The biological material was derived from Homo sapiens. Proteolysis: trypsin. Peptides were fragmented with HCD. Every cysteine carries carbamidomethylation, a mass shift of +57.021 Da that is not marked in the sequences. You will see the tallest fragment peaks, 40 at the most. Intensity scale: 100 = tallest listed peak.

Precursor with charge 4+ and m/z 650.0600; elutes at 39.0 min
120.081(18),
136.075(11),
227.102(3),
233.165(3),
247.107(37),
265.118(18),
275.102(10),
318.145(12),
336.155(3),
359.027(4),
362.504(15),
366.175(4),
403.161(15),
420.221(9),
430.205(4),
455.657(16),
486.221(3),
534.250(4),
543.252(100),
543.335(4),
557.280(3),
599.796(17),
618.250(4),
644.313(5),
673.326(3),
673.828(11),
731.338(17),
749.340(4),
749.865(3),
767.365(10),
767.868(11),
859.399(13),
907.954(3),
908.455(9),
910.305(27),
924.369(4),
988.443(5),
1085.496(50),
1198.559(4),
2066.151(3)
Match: EYQNTQLSVSTFLPEQSSHGTSR isolated at M+1 (tentative, 45%); or EYQNTQ[Deamidated]LSVSTFLPEQSSHGTSR (tentative, 40%)
From protein: Glutamate receptor ionotropic, delta-1 (GRID1, Q9ULK0)
Location: 919-941
Protein's organism: Homo sapiens
Peak labels under the best match:
- immonium F, 120.081
- immonium Y, 136.075
- int. PE, 227.102
- a2, 265.118
- b2-18, 275.102
- int. STF-18, 318.145
- int. STF, 336.155
- y10(3+), 362.504
- y7(2+), 366.175
- b3-18, 403.161
- y4, 420.221
- y8(2+), 430.205
- y9-17(2+), 486.221
- y10-18(2+), 534.250
- y10(2+), 543.252
- y5, 557.280
- y11(2+), 599.796
- b5-18, 618.250
- y6, 644.313
- y12(2+), 673.326
- y12(2+)+i, 673.828
- y7, 731.338
- y14(2+), 767.365
- y14(2+)+i, 767.868
- y8, 859.399
- y17-18(2+), 907.954
- y17-17(2+), 908.455
- y9, 988.443
- y10, 1085.496